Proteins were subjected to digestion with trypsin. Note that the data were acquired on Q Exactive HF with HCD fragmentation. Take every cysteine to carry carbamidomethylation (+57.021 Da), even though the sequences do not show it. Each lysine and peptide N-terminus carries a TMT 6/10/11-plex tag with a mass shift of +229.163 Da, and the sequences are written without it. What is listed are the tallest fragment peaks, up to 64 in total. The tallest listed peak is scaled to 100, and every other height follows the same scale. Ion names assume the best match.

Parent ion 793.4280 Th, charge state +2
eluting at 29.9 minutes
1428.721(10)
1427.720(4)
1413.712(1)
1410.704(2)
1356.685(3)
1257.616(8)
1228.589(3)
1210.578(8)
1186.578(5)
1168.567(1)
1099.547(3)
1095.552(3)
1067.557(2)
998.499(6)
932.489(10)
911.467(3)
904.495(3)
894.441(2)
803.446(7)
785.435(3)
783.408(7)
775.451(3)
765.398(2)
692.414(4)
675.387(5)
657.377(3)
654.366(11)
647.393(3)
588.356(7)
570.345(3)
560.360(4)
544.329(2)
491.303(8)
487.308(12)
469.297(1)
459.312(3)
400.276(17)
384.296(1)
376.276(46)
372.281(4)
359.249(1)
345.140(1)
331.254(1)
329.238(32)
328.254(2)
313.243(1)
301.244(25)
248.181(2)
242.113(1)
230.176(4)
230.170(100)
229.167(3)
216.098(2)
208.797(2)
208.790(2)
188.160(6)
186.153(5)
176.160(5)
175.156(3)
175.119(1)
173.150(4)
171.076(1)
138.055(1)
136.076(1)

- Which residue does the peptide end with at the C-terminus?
  K = lysine.

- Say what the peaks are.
  376.276,y1 +K
491.303,y2 +D
654.366,y3 +Y
783.408,y4 +E
911.467,y5 +Q
998.499,y6 +S
1099.547,y7 +T
1186.578,y8 +S
1257.616,y9 +A
329.238,b1 +V
400.276,b2 +A
487.308,b3 +S
588.356,b4 +T
675.387,b5 +S
803.446,b6 +Q
932.489,b7 +E
1095.552,b8 +Y
1210.578,b9 +D
359.249,y1-NH3
765.398,y4-H2O
894.441,y5-NH3
1168.567,y8-H2O
469.297,b3-H2O
570.345,b4-H2O
657.377,b5-H2O
785.435,b6-H2O
301.244,a1
372.281,a2
459.312,a3
560.360,a4
647.393,a5
775.451,a6
904.495,a7
1067.557,a8
216.098,internal-SQ
345.140,internal-SQE
136.076,immonium Y
230.170,tag ion

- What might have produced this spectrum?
  VASTSQEYDK 0.99

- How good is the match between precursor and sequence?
  The expected m/z is 793.4273, making the error +0.9 ppm.

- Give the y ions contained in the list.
  y1, y2, y3, y4, y5, y6, y7, y8 and y9.

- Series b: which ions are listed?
  b1, b2, b3, b4, b5, b6, b7, b8 and b9.